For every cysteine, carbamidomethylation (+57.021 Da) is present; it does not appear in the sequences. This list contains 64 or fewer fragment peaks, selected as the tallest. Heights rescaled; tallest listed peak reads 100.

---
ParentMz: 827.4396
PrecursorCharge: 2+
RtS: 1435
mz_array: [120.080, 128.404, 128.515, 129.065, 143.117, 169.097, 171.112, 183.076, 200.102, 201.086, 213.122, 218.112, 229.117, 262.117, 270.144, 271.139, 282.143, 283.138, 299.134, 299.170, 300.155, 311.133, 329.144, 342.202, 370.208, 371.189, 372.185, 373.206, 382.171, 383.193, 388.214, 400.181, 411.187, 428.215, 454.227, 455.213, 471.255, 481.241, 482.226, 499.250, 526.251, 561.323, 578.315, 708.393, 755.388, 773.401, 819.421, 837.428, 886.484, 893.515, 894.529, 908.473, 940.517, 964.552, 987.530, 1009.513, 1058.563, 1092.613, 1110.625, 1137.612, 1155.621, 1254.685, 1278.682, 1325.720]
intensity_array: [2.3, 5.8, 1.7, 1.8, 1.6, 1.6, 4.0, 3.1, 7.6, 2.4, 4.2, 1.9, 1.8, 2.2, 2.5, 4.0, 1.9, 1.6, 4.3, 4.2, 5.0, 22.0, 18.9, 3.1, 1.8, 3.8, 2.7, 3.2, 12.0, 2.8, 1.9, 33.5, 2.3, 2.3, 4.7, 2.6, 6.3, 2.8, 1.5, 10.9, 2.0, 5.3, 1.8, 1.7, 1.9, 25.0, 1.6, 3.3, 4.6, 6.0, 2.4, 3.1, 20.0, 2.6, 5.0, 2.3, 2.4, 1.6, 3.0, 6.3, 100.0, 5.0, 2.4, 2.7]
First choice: EAQAVPATLPDLEATK (confidence 0.99)
Chemical formula: C72H120N18O26; Calculated monoisotopic mass: 1652.8621 Da; Backbone bonds with an ion: 9 of 15; Protein match: Plectin (PLEC, A0A8I3N0L9); Position in protein: 1193-1208; Stretches of unproven order: E1-A2, P10-D11, L12-K16
Annotation:
| m/z | ion |
|---|---|
| 143.117 | internal AV-CO |
| 169.097 | internal PA |
| 171.112 | internal AV |
| 183.076 | b2-H2O |
| 200.102 | internal AQ |
| 201.086 | b2 |
| 229.117 | internal DL |
| 270.144 | internal PAT |
| 271.139 | internal AQA |
| 299.170 | internal QAV |
| 311.133 | b3-H2O |
| 329.144 | b3 |
| 370.208 | internal AQAV |
| 372.185 | a4 |
| 382.171 | b4-H2O |
| 400.181 | b4 |
| 455.213 | internal PDLE |
| 471.255 | a5 |
| 481.241 | b5-H2O |
| 482.226 | b5-NH3 |
| 499.250 | b5 |
| 526.251 | internal PDLEA |
| 561.323 | y5 |
| 578.315 | y11++ |
| 755.388 | y7-H2O |
| 773.401 | y7 |
| 886.484 | y8 |
| 987.530 | y9 |
| 1058.563 | y10 |
| 1137.612 | y11-H2O |
| 1155.621 | y11 |
| 1254.685 | y12 |
| 1325.720 | y13 |

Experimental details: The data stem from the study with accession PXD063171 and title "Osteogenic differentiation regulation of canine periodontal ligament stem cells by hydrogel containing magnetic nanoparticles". Species sampled: Canis lupus lupus. Recorded for this sample: material: periodontal ligament stem cells. Proteolysis was carried out with trypsin. Acquisition instrument: Q Exactive.